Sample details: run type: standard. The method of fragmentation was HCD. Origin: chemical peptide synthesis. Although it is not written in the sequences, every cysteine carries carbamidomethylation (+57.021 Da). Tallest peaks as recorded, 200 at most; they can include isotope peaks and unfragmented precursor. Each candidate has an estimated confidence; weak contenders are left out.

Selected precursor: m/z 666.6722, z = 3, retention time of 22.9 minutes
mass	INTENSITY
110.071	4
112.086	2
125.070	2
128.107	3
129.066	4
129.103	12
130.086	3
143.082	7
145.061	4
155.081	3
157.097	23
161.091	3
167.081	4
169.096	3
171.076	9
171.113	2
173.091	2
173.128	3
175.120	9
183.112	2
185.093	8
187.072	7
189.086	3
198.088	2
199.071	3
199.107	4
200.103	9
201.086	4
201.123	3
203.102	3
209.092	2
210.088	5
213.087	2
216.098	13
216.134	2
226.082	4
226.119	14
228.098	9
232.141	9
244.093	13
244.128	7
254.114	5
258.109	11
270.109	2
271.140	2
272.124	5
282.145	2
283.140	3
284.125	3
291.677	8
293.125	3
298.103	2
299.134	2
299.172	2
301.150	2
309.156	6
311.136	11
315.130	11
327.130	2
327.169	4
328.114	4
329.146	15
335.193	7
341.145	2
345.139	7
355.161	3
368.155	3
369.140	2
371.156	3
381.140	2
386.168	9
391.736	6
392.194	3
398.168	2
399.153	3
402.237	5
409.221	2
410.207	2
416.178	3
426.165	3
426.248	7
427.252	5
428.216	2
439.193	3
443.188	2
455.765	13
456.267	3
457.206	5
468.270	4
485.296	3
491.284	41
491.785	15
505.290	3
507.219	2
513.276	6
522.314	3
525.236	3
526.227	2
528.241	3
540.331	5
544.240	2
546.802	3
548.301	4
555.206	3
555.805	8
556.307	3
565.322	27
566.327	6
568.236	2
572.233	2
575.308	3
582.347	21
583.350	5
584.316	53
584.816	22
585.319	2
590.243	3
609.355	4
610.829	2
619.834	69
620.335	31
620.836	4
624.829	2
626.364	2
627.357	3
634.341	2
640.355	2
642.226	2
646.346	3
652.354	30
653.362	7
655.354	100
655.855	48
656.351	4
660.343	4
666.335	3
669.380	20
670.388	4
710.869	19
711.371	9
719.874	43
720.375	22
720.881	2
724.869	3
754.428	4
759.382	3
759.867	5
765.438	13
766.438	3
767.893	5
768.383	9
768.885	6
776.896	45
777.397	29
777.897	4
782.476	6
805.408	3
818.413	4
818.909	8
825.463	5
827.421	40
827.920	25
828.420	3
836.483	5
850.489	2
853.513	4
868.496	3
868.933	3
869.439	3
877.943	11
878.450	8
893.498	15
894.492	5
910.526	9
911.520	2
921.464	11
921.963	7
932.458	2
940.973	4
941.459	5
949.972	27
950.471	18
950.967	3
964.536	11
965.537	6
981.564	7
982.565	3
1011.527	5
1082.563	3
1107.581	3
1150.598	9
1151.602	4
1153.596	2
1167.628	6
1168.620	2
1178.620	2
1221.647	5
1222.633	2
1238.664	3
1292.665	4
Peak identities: Imm-R-NH3 112.086; internal AG 129.066; a2 129.103; internal AA 143.082; internal GS 145.061; b2 157.097; internal ST-CO 161.091; internal SP-H2O 167.081; internal ST-H2O 171.076; internal EA-CO 173.091; internal IS-CO 173.128; y1 175.120; internal IS-H2O 183.112; internal SP 185.093; internal GE 187.072; internal ST 189.086; internal TN-H2O 198.088; internal AAG 200.103; internal EA 201.086; internal IS 201.123; internal TT 203.102; internal TN 216.098; a3 216.134; internal NE-H2O 226.082; b3-H2O 226.119; y2 232.141; internal NE 244.093; b3 244.128; internal EAA-H2O 254.114; internal AGE 258.109; internal EAA 272.124; internal SPP 282.145; y5²⁺ 291.677; internal NEA 315.130; internal TNE-H2O 327.130; b4-H2O 327.169; internal EAAG 329.146; y6²⁺ 335.193; internal TNE 345.139; internal NEAA 386.168; y7²⁺ 391.736; internal TNEA 416.178; b5-H2O 428.216; y9²⁺ 455.765; y9²⁺ isotope 456.267; y4-NH3 468.270; y4 485.296; y10²⁺ 491.284; y10²⁺ isotope 491.785; y11-H2O²⁺ 546.802; y11²⁺ 555.805; y11²⁺ isotope 556.307; y5-NH3 565.322; y5-NH3 isotope 566.327; y12-H2O²⁺ 575.308; y5 582.347; y5 isotope 583.350; y12²⁺ 584.316; y12²⁺ isotope 584.816; y12²⁺ 2nd isotope 585.319; y13-H2O²⁺ 610.829; y13²⁺ 619.834; y13²⁺ isotope 620.335; y13²⁺ 2nd isotope 620.836; y14-H2O²⁺ 646.346; y6-NH3 652.354; y6-NH3 isotope 653.362; y14²⁺ 655.354; y14²⁺ isotope 655.855; y14²⁺ 2nd isotope 656.351; y6 669.380; y6 isotope 670.388; y15-H2O²⁺ 710.869; y15-H2O²⁺ isotope 711.371; y15²⁺ 719.874; y15²⁺ isotope 720.375; y15²⁺ 2nd isotope 720.881; y7-NH3 765.438; y7-NH3 isotope 766.438; y16-H2O²⁺ 767.893; y16-NH3²⁺ 768.383; y16-NH3²⁺ isotope 768.885; y16²⁺ 776.896; y16²⁺ isotope 777.397; y16²⁺ 2nd isotope 777.897; y17-H2O²⁺ 818.413; y17-NH3²⁺ 818.909; y17²⁺ 827.421; y17²⁺ isotope 827.920; y17²⁺ 2nd isotope 828.420; y8-NH3 836.483; y18-H2O²⁺ 868.933; y18-H2O²⁺ isotope 869.439; y18²⁺ 877.943; y18²⁺ isotope 878.450; y9-NH3 893.498; y9 910.526; y19²⁺ 921.464; y19²⁺ isotope 921.963; y20-H2O²⁺ 940.973; y20-NH3²⁺ 941.459; y20²⁺ 949.972; y20²⁺ isotope 950.471; y20²⁺ 2nd isotope 950.967; y10-NH3 964.536; y10-NH3 isotope 965.537; y10 981.564; y10 isotope 982.565; y12-NH3 1150.598; y12-NH3 isotope 1151.602; y12 1167.628; y13-NH3 1221.647; y13 1238.664; y14-NH3 1292.665
Leading candidate: VGSTTNEAAGEAGAISPPRGR (99%)
Mods: none
Formula: C81H136N28O31
Mass error: +1.1 ppm
Matched intensity: 82%
Measured neutral mass: 1996.995 Da
Stretches of unproven order: G13-A14, P18-R19